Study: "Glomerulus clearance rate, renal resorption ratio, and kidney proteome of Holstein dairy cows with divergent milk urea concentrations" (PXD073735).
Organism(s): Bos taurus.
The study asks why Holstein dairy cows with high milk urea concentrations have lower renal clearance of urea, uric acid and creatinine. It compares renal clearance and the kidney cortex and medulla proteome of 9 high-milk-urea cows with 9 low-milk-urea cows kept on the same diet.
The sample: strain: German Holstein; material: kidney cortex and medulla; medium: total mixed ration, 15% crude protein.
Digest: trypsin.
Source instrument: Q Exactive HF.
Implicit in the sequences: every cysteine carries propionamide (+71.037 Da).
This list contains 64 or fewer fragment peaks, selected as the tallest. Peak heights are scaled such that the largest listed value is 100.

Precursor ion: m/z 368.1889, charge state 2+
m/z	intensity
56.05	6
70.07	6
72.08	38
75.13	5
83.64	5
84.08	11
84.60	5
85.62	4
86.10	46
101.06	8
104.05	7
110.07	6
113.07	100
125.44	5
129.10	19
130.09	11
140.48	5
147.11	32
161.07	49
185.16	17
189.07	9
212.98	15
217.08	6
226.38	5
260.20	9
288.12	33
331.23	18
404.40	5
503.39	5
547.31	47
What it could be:
1) GMSEALK | 90%
Chemical formula: C30H54N8O11S | Bonds covered: 4 of 6 | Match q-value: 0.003 | Precursor neutral mass: 734.363 Da | Stretches of unproven order: G1-M2, S3-E4
Ions assigned: 84.08 -> K-17 immonium, 86.10 -> L/I immonium, 104.05 -> M immonium, 129.10 -> y1-18, 130.09 -> y1-17, 147.11 -> y1, 161.07 -> a2, 189.07 -> b2, 217.08 -> int(SE), 260.20 -> y2, 288.12 -> int(SEA), 331.23 -> y3, 547.31 -> y5